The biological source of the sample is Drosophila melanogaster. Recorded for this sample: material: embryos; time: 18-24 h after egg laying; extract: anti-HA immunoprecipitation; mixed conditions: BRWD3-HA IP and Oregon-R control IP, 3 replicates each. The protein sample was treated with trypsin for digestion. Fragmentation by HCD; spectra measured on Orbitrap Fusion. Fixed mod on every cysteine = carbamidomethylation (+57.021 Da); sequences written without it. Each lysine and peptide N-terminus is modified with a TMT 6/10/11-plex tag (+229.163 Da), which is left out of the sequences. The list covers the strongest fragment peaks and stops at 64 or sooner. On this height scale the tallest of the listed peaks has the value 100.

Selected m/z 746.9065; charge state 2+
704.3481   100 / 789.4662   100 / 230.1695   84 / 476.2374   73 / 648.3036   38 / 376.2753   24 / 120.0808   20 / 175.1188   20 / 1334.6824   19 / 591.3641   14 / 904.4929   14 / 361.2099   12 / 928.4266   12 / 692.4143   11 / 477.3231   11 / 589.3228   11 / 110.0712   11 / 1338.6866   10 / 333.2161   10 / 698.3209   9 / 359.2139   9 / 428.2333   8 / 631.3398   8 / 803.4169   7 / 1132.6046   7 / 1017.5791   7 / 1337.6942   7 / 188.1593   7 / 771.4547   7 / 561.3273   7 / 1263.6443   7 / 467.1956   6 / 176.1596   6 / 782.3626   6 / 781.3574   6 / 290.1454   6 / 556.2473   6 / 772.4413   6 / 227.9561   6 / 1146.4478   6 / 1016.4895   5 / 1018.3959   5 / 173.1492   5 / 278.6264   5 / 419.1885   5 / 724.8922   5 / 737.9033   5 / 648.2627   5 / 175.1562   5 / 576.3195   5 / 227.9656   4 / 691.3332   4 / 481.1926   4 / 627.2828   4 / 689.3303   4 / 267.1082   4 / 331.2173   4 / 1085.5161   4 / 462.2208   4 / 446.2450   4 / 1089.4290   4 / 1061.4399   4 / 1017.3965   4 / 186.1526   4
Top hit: MDIDPTNTK (confident, 99%)
Elemental formula: C58[13C]8H111N13[15N]2O21S; Calculated monoisotopic mass: 1491.8009 Da; Intensity explained: 60%; Species: Drosophila melanogaster; Stretches of unproven order: none
Assignments:
- y1, 376.2753
- y2, 477.3231
- y3, 591.3641
- y4, 692.4143
- y5, 789.4662
- y6, 904.4929
- y7, 1017.5791
- y8, 1132.6046
- b1, 361.2099
- b2, 476.2374
- b3, 589.3228
- b4, 704.3481
- b7, 1016.4895
- y5-18, 771.4547
- y5-17, 772.4413
- a1, 333.2161
- a3, 561.3273
- precursor-18(2+), 737.9033
- tag ion, 230.1695